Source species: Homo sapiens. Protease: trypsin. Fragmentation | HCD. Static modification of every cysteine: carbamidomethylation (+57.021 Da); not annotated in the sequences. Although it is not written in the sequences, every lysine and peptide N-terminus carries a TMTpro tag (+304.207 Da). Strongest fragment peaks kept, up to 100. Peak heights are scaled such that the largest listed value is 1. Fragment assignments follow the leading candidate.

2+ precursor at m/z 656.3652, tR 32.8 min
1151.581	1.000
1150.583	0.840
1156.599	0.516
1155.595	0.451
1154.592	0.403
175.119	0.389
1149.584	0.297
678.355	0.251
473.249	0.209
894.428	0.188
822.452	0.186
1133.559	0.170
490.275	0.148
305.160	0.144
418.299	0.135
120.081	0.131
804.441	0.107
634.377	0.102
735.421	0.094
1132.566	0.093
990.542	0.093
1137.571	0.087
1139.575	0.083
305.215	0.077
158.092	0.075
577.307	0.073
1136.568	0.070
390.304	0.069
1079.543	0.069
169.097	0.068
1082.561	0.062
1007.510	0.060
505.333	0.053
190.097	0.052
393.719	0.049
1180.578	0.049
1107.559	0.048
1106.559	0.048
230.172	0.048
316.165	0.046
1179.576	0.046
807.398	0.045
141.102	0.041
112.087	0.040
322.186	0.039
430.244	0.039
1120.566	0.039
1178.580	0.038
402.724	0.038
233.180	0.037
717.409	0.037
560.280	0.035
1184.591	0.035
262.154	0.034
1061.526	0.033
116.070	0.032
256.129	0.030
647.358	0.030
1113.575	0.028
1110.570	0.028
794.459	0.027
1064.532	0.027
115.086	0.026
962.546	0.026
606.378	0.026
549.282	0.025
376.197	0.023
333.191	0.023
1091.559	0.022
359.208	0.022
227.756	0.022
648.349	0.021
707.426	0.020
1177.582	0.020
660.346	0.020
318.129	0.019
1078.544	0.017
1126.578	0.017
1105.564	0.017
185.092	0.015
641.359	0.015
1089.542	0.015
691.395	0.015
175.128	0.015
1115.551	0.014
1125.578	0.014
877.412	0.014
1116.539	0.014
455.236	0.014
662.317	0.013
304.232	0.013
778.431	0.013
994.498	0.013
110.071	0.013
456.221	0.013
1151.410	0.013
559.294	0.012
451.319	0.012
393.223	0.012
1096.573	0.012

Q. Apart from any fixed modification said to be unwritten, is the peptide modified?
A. No reportable modification.

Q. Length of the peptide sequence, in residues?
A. The peptide is 9 residues long.

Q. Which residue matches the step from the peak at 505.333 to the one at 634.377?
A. The peaks are 129.044 apart, matching glutamate (E) with residue mass 129.043.

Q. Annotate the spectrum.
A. {"imm. R-NH3": 112.09, "imm. F": 120.08, "y1-NH3": 158.09, "y1": 175.12, "int SPA": 256.13, "y2-NH3": 305.16, "tag ion": 305.22, "int PAF": 316.17, "int SET": 318.13, "y2": 322.19, "y3-NH3": 376.20, "a1": 390.30, "y3": 393.22, "b1": 418.30, "y4-NH3": 473.25, "y4": 490.28, "b2": 505.33, "y5-H2O": 559.29, "y5-NH3": 560.28, "y5": 577.31, "a3": 606.38, "b3": 634.38, "prec-H2O++": 647.36, "y6-H2O": 660.35, "y6": 678.36, "a4": 707.43, "b4-H2O": 717.41, "b4": 735.42, "a5": 794.46, "b5-H2O": 804.44, "y7": 807.40, "b5": 822.45, "y8-NH3": 877.41, "y8": 894.43, "a7": 962.55, "b7": 990.54}

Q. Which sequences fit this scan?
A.
1) LSETSPAFR (confidence 99%)

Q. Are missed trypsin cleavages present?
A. None present.

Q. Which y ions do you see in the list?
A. y1, y2, y3, y4, y5, y6, y7 and y8.

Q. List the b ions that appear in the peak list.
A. b1, b2, b3, b4, b5 and b7.

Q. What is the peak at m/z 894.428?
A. That peak, m/z 894.428, is y8: the last 8 residues (SETSPAFR), charge 1+.